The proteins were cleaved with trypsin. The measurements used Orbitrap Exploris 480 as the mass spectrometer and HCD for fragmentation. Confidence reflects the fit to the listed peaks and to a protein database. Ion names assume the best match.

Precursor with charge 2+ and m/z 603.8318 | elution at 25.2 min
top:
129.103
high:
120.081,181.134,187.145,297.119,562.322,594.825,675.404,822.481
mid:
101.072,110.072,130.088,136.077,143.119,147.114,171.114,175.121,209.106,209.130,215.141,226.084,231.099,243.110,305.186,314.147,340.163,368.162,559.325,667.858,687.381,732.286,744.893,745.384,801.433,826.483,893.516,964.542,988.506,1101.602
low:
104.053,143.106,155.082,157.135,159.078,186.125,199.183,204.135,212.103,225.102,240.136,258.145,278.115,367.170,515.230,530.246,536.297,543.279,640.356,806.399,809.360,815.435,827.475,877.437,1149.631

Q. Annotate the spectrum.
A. 147.11 is y1 | 305.19 is y3 | 562.32 is y6 | 675.40 is y7 | 822.48 is y8 | 893.52 is y9 | 964.54 is y10 | 243.11 is b2 | 314.15 is b3 | 129.10 is y1-H2O | 130.09 is y1-NH3 | 225.10 is b2-H2O | 226.08 is b2-NH3 | 297.12 is b3-NH3 | 367.17 is b4-H2O | 368.16 is b4-NH3 | 515.23 is b5-NH3 | 101.07 is a1 | 594.83 is parent-H2O^2 | 143.12 is internal-IG-CO | 159.08 is internal-SA | 171.11 is internal-IG | 240.14 is internal-IGS-H2O | 258.15 is internal-IGS | 120.08 is imm F

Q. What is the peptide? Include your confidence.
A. QNAAFIGSLSAK
Conf.: high

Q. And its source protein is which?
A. M23 family peptidase (C3Y92_12960, A0A4P6HLM7, Solidesulfovibrio carbinolicus), residues 286 to 297.

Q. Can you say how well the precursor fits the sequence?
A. Against the calculated m/z of 603.8275, the error is +7.1 ppm.

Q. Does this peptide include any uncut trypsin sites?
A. Count: 0.

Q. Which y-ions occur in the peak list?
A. y1, y3, y6, y7, y8, y9 and y10.